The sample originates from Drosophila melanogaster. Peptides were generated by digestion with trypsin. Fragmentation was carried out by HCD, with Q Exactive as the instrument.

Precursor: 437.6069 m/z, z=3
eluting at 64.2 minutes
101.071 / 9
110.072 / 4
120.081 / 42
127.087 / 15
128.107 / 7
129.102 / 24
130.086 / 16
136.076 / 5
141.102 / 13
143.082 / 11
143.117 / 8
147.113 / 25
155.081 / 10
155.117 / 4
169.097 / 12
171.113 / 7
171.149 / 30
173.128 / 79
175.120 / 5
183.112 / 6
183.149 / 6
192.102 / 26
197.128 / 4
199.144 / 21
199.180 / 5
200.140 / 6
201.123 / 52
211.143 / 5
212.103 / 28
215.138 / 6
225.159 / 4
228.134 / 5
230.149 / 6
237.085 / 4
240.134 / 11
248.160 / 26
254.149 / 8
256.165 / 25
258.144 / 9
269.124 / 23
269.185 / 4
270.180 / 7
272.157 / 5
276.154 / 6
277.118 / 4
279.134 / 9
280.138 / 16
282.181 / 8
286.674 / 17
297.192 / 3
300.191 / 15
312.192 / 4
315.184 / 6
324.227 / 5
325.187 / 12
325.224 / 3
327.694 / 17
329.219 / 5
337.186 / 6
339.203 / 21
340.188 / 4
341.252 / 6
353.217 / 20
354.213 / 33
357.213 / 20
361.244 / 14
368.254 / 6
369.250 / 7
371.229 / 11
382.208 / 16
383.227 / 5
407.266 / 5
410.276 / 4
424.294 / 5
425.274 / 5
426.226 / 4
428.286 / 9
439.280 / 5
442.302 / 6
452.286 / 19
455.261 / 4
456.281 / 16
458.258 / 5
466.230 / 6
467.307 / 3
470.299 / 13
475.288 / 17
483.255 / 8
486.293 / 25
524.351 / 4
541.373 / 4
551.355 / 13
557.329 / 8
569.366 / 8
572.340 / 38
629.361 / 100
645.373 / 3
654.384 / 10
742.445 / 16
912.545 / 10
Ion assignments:
129.102 → y1-H2O
130.086 → y1-NH3
147.113 → y1
173.128 → a2
183.112 → b2-H2O
201.123 → b2
230.149 → y2-H2O
248.160 → y2
256.165 → int(VVG)
269.124 → int(GPN)
270.180 → int(VGL)
282.181 → b3-H2O
286.674 → y5++
300.191 → b3
315.184 → y6++
325.187 → int(PNI)
361.244 → y3
369.250 → int(VVGL)
382.208 → int(IGPN)
428.286 → a5
456.281 → b5
458.258 → y4-NH3
475.288 → y4
541.373 → a6
551.355 → b6-H2O
569.366 → b6
572.340 → y5
629.361 → y6
742.445 → y7
912.545 → y9
Best hit: TVVVGLIGPNITK
Reliability: 99%
Monoisotopic mass: 1309.7969 Da
Precursor mass error: +1.5 ppm
Intensity explained: 48%
Bonds covered: 11 of 12
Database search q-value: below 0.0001
Protein match: DNA-binding protein modulo (mod, P13469)
Species: Drosophila melanogaster
Neutral mass: 1309.799 Da